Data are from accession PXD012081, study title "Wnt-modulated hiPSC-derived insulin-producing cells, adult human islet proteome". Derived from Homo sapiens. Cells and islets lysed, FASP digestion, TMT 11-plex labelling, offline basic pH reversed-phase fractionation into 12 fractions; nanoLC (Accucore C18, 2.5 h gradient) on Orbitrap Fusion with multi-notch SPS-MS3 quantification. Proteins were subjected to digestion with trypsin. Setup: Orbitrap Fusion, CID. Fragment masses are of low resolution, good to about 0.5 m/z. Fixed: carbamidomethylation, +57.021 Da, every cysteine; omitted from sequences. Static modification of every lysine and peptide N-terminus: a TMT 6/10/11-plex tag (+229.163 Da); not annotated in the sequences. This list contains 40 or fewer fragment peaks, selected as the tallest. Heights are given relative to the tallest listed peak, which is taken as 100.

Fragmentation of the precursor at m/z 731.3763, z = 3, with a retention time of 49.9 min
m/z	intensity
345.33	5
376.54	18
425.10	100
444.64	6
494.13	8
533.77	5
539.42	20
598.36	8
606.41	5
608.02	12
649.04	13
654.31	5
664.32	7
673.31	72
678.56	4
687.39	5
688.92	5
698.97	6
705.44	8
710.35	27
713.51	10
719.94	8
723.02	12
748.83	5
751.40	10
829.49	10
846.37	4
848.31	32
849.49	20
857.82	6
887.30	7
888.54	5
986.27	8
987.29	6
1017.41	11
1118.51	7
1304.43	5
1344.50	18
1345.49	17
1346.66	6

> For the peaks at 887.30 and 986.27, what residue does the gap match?
Peak-to-peak difference 98.97; matches valine (V), residue mass 99.07.

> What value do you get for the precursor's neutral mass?
Applying (m/z − 1.00728) × 3 yields 2191.107 Da.

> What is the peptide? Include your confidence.
1. EVQTEAVDNEPPDYK	0.99

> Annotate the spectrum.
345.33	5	unassigned
376.54	18	unassigned
425.10	100	y5^2
444.64	6	unassigned
494.13	8	b7^2
533.77	5	unassigned
539.42	20	y2
598.36	8	unassigned
606.41	5	unassigned
608.02	12	b9^2
649.04	13	unassigned
654.31	5	y3
664.32	7	unassigned
673.31	72	b10^2
678.56	4	unassigned
687.39	5	b4
688.92	5	y10^2
698.97	6	unassigned
705.44	8	unassigned
710.35	27	unassigned
713.51	10	unassigned
719.94	8	unassigned
723.02	12	unassigned
748.83	5	unassigned
751.40	10	y4
829.49	10	unassigned
846.37	4	unassigned
848.31	32	y5
849.49	20	y5 iso1
857.82	6	unassigned
887.30	7	b6
888.54	5	unassigned
986.27	8	b7
987.29	6	b7 iso1
1017.41	11	unassigned
1118.51	7	unassigned
1304.43	5	unassigned
1344.50	18	b10
1345.49	17	b10 iso1
1346.66	6	unassigned

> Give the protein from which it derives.
Filamin A-interacting protein 1-like (FILIP1L, Q4L180), residues 799 to 813.

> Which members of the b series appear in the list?
b4, b6, b7, b9 and b10.

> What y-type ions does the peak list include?
y2, y3, y4, y5 and y10.